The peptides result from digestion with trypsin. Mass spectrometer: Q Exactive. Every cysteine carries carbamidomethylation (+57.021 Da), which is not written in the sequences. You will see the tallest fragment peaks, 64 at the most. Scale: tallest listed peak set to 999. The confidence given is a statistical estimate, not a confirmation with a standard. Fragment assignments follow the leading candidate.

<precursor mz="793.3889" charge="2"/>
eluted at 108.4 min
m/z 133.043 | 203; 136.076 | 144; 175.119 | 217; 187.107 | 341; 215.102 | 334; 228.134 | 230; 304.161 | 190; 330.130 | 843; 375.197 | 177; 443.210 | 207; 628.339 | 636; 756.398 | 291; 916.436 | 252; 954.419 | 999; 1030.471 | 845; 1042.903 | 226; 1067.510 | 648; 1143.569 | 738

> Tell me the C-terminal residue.
R (arginine).

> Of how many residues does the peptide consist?
It has 14 residues.

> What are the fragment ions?
133.04 imm(C(cam)), 175.12 y1, 187.11 a2, 215.10 b2, 228.13 internal LN, 304.16 y2, 330.13 b3, 375.20 y3, 443.21 b4, 628.34 y6, 756.40 y7, 916.44 y8, 1030.47 y9

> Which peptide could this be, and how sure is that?
DVDLLNCQGPVAER
P(correct): 0.99

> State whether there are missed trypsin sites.
No, none.

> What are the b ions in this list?
b2, b3 and b4.

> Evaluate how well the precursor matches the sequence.
The mass error is +4.2 ppm, as the calculated m/z is 793.3856.

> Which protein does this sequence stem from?
Aldehyde dehydrogenase (ALD2, B5YLY2, Thalassiosira pseudonana), residues 238 to 251.